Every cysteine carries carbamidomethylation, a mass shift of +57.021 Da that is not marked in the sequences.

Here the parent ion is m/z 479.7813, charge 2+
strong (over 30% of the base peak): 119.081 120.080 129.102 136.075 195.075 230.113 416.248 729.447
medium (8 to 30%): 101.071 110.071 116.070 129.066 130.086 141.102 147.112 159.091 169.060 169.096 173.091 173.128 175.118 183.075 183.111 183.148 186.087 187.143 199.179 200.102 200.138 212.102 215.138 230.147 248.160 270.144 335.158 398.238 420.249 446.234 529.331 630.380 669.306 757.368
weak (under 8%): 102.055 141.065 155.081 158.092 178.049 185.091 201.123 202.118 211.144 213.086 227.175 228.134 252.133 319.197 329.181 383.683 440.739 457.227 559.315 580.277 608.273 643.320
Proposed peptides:
- TQVTLPATK 99%
Bond coverage: 7 of 8; Neutral mass: 957.548 Da
Ions assigned:
immonium Q	101.071
y1-H2O	129.102
y1-NH3	130.086
y1	147.112
a2	202.118
b2-H2O	212.102
b2-NH3	213.086
b2	230.113
y2-H2O	230.147
y2	248.160
PAT-H2O internal	252.133
PAT internal	270.144
y3	319.197
b3	329.181
y4-H2O	398.238
y4	416.248
y8-H2O 2+	420.249
y5	529.331
y6	630.380
y7	729.447

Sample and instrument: Proteolysis: trypsin. The instrument in this experiment was Q Exactive; ions were fragmented by HCD.